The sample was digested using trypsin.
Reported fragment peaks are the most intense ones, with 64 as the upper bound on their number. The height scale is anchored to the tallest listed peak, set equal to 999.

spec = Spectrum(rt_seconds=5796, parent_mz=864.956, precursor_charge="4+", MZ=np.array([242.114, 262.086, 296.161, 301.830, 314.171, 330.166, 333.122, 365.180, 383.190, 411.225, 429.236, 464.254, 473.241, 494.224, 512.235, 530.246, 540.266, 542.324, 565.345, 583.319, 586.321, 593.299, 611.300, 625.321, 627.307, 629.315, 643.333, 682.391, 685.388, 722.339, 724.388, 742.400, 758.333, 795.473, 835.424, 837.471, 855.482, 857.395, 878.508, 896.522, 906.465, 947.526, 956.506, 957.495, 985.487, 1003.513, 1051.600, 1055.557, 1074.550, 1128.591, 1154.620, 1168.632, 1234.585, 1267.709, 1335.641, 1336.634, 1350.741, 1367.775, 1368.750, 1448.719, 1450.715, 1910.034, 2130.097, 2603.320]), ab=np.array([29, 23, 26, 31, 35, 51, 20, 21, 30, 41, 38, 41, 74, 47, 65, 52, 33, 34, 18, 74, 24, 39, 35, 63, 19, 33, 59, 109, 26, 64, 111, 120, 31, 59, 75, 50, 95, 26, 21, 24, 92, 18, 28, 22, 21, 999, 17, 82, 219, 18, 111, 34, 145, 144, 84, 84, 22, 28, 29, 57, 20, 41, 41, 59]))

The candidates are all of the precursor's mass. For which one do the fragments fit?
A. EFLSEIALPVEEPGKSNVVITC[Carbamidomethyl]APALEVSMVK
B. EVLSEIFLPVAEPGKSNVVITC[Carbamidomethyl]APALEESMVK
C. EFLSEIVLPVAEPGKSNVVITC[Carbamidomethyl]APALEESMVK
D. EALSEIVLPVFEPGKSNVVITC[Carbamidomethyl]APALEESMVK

Choice D (EALSEIVLPVFEPGKSNVVITC[Carbamidomethyl]APALEESMVK). Count of matched b and y ions: 1 for A, 13 for B, 12 for C and 18 for D.

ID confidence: 0.99
Peak assignments: 1003.51 y(9); 1074.55 y(10); 1234.59 y(11); 742.40 b(7); 724.39 b(7)-H2O; 855.48 b(8); 906.47 y(8); 1336.63 y(12) 13C; 1335.64 y(12); 835.42 y(7); 583.32 int. PGKSNV; 473.24 int. PVFE; 512.24 b(5)-H2O; 722.34 y(6); 625.32 b(6)-H2O; 643.33 b(6); 1448.72 y(13); 530.25 b(5); 330.17 int. LSE; 837.47 b(8)-H2O; 1910.03 b(18); 2130.10 y(20); 411.23 int. PALE; 464.25 y(4); 593.30 y(5); 429.24 int. SEIV; 314.17 b(3); 540.27 int. PALEE; 383.19 b(4)-H2O; 296.16 b(3)-H2O; 262.09 int. TC[Carbamidomethyl]; 333.12 int. TC[Carbamidomethyl]A; 1051.60 b(10)